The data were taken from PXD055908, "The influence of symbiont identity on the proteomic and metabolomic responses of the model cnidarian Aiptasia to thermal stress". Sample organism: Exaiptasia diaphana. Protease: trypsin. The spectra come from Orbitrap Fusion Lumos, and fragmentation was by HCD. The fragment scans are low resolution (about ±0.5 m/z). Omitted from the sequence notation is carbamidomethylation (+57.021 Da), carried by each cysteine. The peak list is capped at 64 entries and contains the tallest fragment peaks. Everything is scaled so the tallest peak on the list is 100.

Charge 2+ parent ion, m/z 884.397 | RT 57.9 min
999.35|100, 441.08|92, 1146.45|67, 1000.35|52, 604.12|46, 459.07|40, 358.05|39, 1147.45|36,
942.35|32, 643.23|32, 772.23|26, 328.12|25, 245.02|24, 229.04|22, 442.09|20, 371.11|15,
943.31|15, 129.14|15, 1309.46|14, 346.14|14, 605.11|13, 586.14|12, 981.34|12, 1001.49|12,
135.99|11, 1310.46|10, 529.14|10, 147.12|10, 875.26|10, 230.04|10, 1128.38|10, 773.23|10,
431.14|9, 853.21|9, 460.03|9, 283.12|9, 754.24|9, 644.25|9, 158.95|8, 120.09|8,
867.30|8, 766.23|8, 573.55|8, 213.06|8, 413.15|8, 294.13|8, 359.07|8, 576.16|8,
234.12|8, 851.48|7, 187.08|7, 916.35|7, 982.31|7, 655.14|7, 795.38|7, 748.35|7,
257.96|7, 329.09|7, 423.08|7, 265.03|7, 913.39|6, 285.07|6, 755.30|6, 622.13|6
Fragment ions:
| m/z | ion |
|---|---|
| 120.09 | Imm-F |
| 135.99 | Imm-Y |
| 147.12 | y1 |
| 229.04 | b2 |
| 234.12 | y2 |
| 358.05 | b3 |
| 359.07 | b3 isotope |
| 371.11 | y3 |
| 431.14 | a4 |
| 441.08 | b4-H2O |
| 442.09 | b4-H2O isotope |
| 459.07 | b4 |
| 460.03 | b4 isotope |
| 529.14 | y5 |
| 586.14 | y6 |
| 604.12 | b5-H2O |
| 605.11 | b5-H2O isotope |
| 622.13 | b5 |
| 643.23 | y7 |
| 644.25 | y7 isotope |
| 655.14 | y13++ |
| 754.24 | y8-H2O |
| 772.23 | y8 |
| 773.23 | y8 isotope |
| 867.30 | y9-H2O |
| 875.26 | prec-H2O++ |
| 942.35 | y10 |
| 943.31 | y10 isotope |
| 981.34 | y11-H2O |
| 999.35 | y11 |
| 1000.35 | y11 isotope |
| 1128.38 | y12-H2O |
| 1146.45 | y12 |
| 1147.45 | y12 isotope |
| 1309.46 | y13 |
| 1310.46 | y13 isotope |
Call: (ac)-ADETYFGGIEGGGTHSK 0.99
Formula: C76H110N20O29
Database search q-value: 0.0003
Source protein: N-acetyl-D-glucosamine kinase (A0A913Y0E0)
Measured neutral mass: 1766.779 Da